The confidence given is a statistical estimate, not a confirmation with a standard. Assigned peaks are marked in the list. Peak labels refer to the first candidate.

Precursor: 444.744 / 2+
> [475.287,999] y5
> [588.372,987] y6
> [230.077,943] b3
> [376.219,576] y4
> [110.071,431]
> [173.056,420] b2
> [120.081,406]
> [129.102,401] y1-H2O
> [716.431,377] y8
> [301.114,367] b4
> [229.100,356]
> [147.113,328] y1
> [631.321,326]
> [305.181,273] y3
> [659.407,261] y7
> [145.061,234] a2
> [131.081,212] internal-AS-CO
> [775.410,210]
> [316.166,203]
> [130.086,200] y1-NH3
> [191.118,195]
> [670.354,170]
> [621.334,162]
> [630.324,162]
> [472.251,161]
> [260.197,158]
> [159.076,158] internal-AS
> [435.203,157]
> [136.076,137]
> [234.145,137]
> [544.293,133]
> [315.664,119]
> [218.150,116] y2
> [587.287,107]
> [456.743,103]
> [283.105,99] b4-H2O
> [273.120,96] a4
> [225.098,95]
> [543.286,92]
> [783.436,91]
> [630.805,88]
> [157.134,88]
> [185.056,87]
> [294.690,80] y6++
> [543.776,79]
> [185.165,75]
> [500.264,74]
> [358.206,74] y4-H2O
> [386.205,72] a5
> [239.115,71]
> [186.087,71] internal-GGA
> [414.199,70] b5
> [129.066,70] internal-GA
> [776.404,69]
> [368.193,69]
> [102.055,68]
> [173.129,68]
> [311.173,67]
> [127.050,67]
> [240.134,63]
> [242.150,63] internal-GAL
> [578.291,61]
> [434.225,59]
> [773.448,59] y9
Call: DGGALVASAK (confidence 99%)
Theoretical neutral mass: 887.4712 Da
Neutral mass: 887.473 Da
Cleavage: one end was not made by the enzyme
Order not fixed by the main ion series: none

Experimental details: Recorded for this sample: run type: standard; material: synthetic tryptic peptide pool. Fragment spectra were generated by HCD and measured on Orbitrap Fusion ETD. The peptides are synthetic standards.